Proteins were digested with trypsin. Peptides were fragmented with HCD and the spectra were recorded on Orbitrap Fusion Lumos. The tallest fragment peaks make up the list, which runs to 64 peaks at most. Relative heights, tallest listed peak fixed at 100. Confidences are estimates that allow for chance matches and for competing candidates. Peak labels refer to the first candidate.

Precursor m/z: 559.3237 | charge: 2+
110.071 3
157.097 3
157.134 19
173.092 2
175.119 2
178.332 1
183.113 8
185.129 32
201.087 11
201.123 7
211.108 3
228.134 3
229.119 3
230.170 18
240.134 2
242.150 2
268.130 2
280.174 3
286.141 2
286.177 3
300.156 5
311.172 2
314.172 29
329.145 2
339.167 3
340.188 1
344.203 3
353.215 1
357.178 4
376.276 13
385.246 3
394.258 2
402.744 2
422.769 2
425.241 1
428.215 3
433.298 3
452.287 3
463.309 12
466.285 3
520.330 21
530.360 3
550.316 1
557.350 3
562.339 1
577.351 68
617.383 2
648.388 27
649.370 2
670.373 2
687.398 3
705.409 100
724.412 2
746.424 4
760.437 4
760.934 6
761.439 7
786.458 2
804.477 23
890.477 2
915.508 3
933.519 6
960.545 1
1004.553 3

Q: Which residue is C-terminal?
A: Lysine (K).

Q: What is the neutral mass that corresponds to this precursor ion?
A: Result 1116.633 Da; calc: (m/z − 1.00728) × 2.

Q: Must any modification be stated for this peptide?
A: Yes, record a TMT 6/10/11-plex tag on K10.

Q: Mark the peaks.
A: 157.097 = internal VG; 157.134 = a2; 173.092 = internal AE-CO; 185.129 = b2; 201.087 = internal AE; 201.123 = internal EV-CO; 211.108 = internal EV-H2O; 228.134 = internal VGA; 229.119 = internal EV; 230.170 = cleaved tag; 268.130 = internal EVG-H2O; 286.141 = internal EVG; 286.177 = a3; 300.156 = internal AEV; 314.172 = b3; 344.203 = y6-H2O++; 357.178 = internal AEVG; 376.276 = y1; 402.744 = y7++; 463.309 = y2; 520.330 = y3; 550.316 = parent-H2O++; 577.351 = y4; 648.388 = y5; 687.398 = y6-H2O; 705.409 = y6; 804.477 = y7; 915.508 = y8-H2O; 933.519 = y8; 1004.553 = y9

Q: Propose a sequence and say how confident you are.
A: IAEVGAGGSK[TMT6plex]
Est. probability: 0.99

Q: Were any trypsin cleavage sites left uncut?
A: No, none.